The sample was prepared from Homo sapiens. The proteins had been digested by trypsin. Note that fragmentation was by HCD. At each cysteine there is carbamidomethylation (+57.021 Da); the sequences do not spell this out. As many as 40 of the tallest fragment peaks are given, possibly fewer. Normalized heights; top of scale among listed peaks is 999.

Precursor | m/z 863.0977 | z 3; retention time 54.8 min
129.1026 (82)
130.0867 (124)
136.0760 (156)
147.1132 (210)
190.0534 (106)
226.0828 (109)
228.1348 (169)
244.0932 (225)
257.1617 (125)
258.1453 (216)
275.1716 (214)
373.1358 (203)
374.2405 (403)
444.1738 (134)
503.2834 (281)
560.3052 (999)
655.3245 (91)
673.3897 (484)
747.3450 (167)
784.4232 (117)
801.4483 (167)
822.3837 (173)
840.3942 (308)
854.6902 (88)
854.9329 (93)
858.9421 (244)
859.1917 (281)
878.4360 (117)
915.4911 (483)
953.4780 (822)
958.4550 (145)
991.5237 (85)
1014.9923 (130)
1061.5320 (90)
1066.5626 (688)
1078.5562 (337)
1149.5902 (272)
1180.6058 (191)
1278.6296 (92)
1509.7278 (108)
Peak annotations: y1-H2O at 129.10, y1-NH3 at 130.09, immonium Y at 136.08, y1 at 147.11, b1 at 190.05, int(NE-H2O) at 226.08, int(LN) at 228.13, int(NE) at 244.09, y2-H2O at 257.16, y2-NH3 at 258.15, y2 at 275.17, int(NEE) at 373.14, y3 at 374.24, int(NEEA) at 444.17, y4 at 503.28, y5 at 560.31, b11++ at 655.32, y6 at 673.39, y7-NH3 at 784.42, y7 at 801.45, b7-H2O at 822.38, b7 at 840.39, y8 at 915.49, b8 at 953.48, y9-NH3 at 1061.53, b9 at 1066.56, y9 at 1078.56, y10 at 1149.59, b10 at 1180.61, y11 at 1278.63, b13 at 1509.73
ID: [+42.0106]-M[+15.9949]ELAHSLLLNEEAYNQLGEVQK [0.99]
Chemical formula: C112H179N29O39S
Monoisotopic mass: 2586.2636 Da
Precursor error: +3.0 ppm
Matched intensity: 86%
Bond coverage: 16 of 21
Organism: Homo sapiens
Measured neutral mass: 2586.271 Da
Order not shown by the fragments: E2-L7